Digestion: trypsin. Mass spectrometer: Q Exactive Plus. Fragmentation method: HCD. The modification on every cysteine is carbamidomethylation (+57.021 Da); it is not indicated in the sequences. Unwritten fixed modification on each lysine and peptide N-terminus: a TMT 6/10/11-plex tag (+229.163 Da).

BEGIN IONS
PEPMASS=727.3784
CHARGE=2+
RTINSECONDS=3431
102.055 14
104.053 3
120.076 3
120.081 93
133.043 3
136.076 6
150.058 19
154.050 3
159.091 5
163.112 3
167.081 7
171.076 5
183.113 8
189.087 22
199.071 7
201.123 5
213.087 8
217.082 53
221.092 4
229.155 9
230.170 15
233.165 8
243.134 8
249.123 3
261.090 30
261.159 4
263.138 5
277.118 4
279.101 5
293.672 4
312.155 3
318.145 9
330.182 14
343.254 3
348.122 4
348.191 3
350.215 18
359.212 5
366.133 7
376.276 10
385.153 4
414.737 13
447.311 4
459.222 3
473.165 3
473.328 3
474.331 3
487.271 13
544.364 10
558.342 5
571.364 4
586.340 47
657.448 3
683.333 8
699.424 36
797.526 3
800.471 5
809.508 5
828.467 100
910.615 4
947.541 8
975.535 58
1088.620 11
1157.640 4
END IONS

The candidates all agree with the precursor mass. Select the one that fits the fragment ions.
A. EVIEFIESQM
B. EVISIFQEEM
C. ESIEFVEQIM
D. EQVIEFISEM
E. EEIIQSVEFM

D

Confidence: confident
Peak assignments: 102.055 Imm-E, 104.053 Imm-M, 120.081 Imm-F, 150.058 y1, 183.113 int. IS-18, 189.087 int. SE-28, 199.071 int. SE-18, 201.123 int. IS, 217.082 int. SE, 230.170 tag ion, 233.165 int. FI-28, 243.134 int. IE, 249.123 int. EF-28, 261.090 y2-18, 261.159 int. FI, 277.118 int. EF, 279.101 y2, 330.182 int. FIS-18, 348.122 y3-18, 348.191 int. FIS, 359.212 b1, 366.133 y3, 487.271 b2, 558.342 a3, 586.340 b3, 699.424 b4, 800.471 a5, 828.467 b5, 947.541 a6, 975.535 b6, 1088.620 b7, 1157.640 b8-18